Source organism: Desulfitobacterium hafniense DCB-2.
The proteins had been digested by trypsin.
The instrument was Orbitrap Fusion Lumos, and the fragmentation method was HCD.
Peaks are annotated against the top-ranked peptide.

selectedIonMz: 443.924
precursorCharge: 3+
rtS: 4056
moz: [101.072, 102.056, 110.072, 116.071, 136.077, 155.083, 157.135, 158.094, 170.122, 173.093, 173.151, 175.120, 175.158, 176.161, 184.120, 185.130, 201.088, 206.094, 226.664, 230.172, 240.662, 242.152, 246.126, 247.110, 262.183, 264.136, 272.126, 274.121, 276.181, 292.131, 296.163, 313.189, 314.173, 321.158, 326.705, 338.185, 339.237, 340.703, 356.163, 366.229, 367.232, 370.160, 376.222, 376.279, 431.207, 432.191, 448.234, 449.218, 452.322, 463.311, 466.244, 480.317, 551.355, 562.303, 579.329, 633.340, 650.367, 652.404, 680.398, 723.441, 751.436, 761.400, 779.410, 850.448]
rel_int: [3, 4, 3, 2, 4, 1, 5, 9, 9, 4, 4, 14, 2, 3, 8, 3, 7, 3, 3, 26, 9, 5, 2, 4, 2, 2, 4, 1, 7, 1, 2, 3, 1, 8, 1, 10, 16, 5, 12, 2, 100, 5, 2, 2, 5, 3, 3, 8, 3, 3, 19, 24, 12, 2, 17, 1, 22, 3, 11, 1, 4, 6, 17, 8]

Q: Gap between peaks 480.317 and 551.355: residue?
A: Peak-to-peak difference 71.038; matches alanine (A), residue mass 71.037.

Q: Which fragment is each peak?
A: 175.120 (y1+), 338.185 (y2+), 466.244 (y3+), 579.329 (y4+), 650.367 (y5+), 779.410 (y6+), 850.448 (y7+), 367.232 (b1+), 184.120 (b1++), 480.317 (b2+), 240.662 (b2++), 551.355 (b3+), 276.181 (b3++), 680.398 (b4+), 340.703 (b4++), 751.436 (b5+), 376.222 (b5++), 158.094 (y1-NH3+), 321.158 (y2-NH3+), 448.234 (y3-H2O+), 449.218 (y3-NH3+), 562.303 (y4-NH3+), 633.340 (y5-NH3+), 761.400 (y6-H2O+), 339.237 (a1+), 452.322 (a2+), 652.404 (a4+), 723.441 (a5+), 157.135 (int(LA-CO)), 173.093 (int(AE-CO)), 185.130 (int(LA)), 201.088 (int(AE)), 242.152 (int(LQ)), 264.136 (int(QY-CO)), 272.126 (int(AEA)), 292.131 (int(QY)), 296.163 (int(LAE-H2O)), 313.189 (int(ALQ)), 314.173 (int(LAE)), 101.072 (Q immonium), 102.056 (E immonium), 110.072 (H immonium), 136.077 (Y immonium), 230.172 (tag ion)

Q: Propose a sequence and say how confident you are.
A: (tmt)-HLAEALQYR
Confidence: very strong, 99%

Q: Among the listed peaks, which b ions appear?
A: b1, b2, b3, b4 and b5.

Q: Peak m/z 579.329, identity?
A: The identity of the m/z 579.329 peak is y4+: the last 4 residues (LQYR), charge 1+.

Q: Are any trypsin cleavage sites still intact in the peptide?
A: It has none.